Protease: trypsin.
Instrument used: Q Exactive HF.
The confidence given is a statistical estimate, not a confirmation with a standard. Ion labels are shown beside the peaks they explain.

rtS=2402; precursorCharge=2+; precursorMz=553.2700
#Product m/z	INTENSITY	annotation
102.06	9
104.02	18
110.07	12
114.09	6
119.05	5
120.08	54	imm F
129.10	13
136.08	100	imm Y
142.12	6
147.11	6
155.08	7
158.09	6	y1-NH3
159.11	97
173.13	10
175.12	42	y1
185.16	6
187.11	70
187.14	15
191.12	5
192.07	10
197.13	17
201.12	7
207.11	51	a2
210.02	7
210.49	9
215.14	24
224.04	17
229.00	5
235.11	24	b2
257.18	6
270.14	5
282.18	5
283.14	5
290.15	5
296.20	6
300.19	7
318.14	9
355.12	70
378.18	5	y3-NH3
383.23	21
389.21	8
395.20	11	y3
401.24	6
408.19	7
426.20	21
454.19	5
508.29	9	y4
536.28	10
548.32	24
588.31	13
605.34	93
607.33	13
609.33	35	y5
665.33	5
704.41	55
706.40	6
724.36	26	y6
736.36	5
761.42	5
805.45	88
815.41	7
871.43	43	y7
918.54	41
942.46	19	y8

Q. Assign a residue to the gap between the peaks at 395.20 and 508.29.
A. The separation is 113.09, consistent with leucine or isoleucine (L/I) at residue mass 113.08.

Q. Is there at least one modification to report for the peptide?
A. No modification to report.

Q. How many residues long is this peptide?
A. Residue count: 9.

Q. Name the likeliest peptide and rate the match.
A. YAFDTLGYR
Assignment confidence: 99%
Could also be: n/a
Probable second peptide in the scan: SVITVGPYLR (2+), giving b2 187.11, b3 300.19, b4 401.24, y4 548.32, y5 605.34, y6 704.41, y7 805.45, y8 918.54